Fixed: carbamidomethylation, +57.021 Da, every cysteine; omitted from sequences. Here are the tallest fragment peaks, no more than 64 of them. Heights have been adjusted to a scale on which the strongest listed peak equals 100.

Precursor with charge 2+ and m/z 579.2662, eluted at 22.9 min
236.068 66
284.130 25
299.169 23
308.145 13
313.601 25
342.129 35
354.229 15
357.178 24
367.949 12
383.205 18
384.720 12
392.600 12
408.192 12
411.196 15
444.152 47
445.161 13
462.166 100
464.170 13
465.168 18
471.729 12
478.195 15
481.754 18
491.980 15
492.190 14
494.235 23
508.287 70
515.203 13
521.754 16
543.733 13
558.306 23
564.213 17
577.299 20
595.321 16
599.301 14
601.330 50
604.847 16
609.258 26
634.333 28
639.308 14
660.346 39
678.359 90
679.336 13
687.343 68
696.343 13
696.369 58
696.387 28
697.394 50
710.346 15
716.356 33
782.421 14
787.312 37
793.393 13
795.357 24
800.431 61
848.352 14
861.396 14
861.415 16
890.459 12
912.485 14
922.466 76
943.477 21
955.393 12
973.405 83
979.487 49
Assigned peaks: y2 at 236.068, y4 at 462.166, y7 at 787.312, y9 at 973.405, b5 at 508.287, b6 at 595.321, b7 at 696.369, b9 at 922.466, b10 at 979.487, y4-H2O at 444.152, y9-H2O at 955.393, b7-H2O at 678.359, SVHS internal at 411.196
Peptide call: AISVHSTPEGC (0.99)
Chemical formula: C47H76N14O18S | Mass error: -0.4 ppm | Matched intensity: 40% | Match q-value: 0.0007 | Species: Homo sapiens | Measured neutral mass: 1156.518 Da | Residues the ladder does not order: A1-I2, S3-V4, P8-E9

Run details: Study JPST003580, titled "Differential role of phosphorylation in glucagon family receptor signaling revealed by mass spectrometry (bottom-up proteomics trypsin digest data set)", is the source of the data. In terms of species, the sample is from Homo sapiens. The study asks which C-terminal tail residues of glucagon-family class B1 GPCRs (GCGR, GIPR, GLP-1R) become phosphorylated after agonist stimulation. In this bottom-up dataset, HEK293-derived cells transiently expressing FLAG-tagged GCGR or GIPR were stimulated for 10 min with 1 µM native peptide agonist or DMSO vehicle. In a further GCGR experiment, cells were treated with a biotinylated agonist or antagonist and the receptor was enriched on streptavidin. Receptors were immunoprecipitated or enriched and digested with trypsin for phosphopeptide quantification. Recorded for this sample: strain: FreeStyle 293-F; material: cells; treatment: biotinylated GCGR antagonist; dose: 1 µM; time: 10 min. Proteins were proteolysed with trypsin.